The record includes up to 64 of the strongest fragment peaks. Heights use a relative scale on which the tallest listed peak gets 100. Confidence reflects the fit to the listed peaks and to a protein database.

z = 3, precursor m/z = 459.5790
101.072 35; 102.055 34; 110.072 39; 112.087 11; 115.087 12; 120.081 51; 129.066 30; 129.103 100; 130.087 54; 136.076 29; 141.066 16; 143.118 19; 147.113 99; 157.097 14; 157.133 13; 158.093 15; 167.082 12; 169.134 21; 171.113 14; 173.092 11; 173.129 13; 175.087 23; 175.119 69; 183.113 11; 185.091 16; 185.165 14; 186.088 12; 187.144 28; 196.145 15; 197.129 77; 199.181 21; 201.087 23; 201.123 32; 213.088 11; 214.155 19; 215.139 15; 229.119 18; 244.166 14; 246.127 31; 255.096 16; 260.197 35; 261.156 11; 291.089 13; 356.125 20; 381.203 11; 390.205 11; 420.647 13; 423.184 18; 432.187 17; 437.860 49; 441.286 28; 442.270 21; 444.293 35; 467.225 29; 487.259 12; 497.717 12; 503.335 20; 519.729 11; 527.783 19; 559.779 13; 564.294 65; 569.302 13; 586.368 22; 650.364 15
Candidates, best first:
  QIQDLEM(ox)SLRK (confidence 90%)
Mods: oxidation on M7
Elemental formula: C57H101N17O20S
Calculated monoisotopic mass: 1375.7130 Da
Precursor error: +1.6 ppm
Bonds covered: 4 of 10
Assigned peaks:
101.072  a1
102.055  Imm-E
112.087  Imm-R-17
129.103  y1-18
130.087  y1-17
147.113  y1
214.155  a2
381.203  y6-18^2+
390.205  y6^2+
467.225  b4-18
503.335  y4
559.779  y9-17^2+
586.368  y5-64
650.364  y5

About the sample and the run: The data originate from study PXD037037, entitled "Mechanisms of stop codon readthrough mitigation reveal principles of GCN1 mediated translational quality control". Organisms in this study: Caenorhabditis elegans and Homo sapiens. Digestion: trypsin. The peptide ions were fragmented by HCD; the mass spectrometer was Q Exactive HF.